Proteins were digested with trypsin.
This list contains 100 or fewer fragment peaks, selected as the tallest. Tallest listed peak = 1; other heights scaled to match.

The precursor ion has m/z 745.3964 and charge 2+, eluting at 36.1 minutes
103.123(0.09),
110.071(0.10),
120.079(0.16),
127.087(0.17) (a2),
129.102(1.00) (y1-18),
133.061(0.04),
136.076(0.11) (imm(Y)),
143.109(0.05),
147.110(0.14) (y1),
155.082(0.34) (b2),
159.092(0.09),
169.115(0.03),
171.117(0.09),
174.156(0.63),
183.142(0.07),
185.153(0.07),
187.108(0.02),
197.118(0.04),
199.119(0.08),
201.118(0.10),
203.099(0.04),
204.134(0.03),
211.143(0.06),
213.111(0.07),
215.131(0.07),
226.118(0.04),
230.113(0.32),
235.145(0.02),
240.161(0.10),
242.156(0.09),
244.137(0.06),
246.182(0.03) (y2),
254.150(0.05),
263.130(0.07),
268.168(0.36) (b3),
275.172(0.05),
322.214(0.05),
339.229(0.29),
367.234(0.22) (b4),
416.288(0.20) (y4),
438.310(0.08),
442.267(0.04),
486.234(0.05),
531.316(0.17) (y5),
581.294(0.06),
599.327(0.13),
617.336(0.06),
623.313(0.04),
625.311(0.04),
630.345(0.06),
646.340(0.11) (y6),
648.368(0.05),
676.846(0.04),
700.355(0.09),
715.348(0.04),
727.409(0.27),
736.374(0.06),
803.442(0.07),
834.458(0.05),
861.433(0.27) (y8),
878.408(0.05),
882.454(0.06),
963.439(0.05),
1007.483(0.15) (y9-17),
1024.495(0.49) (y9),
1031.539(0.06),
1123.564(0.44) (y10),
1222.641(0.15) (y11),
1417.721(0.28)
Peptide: GPLVVYSQDN(deam)GLVK (firm, 99%)
Modifications: deamidation on N10
Monoisotopic mass: 1488.7824 Da
Mass error: -2.8 ppm
Matched intensity: 48%
Cleavages seen: 10 of 13
Measured neutral mass: 1488.778 Da